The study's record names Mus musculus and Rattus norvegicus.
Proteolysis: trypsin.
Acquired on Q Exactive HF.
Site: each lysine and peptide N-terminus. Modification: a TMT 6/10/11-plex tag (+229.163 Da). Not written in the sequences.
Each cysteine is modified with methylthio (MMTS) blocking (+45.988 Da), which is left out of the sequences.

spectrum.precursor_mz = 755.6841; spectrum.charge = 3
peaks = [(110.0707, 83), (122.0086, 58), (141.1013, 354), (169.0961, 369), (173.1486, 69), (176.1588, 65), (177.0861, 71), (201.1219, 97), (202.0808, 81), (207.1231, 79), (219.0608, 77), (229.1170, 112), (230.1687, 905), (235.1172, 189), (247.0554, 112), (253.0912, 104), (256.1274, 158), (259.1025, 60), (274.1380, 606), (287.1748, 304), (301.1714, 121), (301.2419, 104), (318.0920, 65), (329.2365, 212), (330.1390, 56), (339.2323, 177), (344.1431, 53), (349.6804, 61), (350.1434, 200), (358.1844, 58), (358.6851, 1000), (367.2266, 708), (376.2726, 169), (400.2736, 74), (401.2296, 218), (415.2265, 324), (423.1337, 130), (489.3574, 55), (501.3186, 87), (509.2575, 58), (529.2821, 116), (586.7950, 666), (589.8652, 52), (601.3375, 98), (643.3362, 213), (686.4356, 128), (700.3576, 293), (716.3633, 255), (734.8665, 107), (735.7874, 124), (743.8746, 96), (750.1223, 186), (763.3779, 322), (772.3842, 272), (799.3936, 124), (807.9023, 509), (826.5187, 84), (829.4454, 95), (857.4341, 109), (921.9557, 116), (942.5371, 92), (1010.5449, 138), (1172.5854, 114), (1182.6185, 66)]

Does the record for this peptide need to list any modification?
No modification to report.

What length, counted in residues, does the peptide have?
Its length is 19 residues.

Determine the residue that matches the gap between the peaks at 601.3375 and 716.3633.
The gap equals 115.0258 and corresponds to aspartate (D), which has a residue mass of 115.0269.

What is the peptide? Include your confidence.
HPHDIIDDINSGAVECPAS (confidence 99%)

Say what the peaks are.
ion	m/z
y2 +AS	177.09
y3 +P	274.14
y4 +C	423.13
b1 +H	367.23
b3 +PH	601.34
b3^2+	301.17
b4 +D	716.36
b4^2+	358.69
b5 +I	829.45
b5^2+	415.23
b6 +I	942.54
b7^2+ +D	529.28
b8 +D	1172.59
b8^2+	586.80
b9^2+ +I	643.34
b10^2+ +N	700.36
b11^2+ +S	743.87
b12^2+ +G	772.38
b13^2+ +A	807.90
b14^2+ +V	857.43
b15^2+ +E	921.96
y3-H2O	256.13
b4-H2O^2+	349.68
b11-H2O^2+	734.87
b12-H2O^2+	763.38
b13-NH3^2+	799.39
a1	339.23
int. PA-CO	141.10
int. PA	169.10
int. DI-CO	201.12
int. NS	202.08
int. PH-CO	207.12
int. CP-CO	219.06
int. DI	229.12
int. PH	235.12
int. CP	247.06
int. HD	253.09
int. NSG	259.10
int. CPA	318.09
int. NSGA	330.14
int. IDD	344.14
int. PHD	350.14
immonium H	110.07
tag ion	230.17

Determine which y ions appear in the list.
y2, y3 and y4.

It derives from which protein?
Large ribosomal subunit protein uL11 (Rpl12, P35979, Mus musculus), residues 147 to 165; it is shared, with other genes numbering 2.

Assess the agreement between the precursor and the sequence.
-4.4 ppm, based on a calculated m/z of 755.6874.

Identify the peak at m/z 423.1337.
m/z 423.1337 = y4; the last 4 residues (CPAS), charge 1+.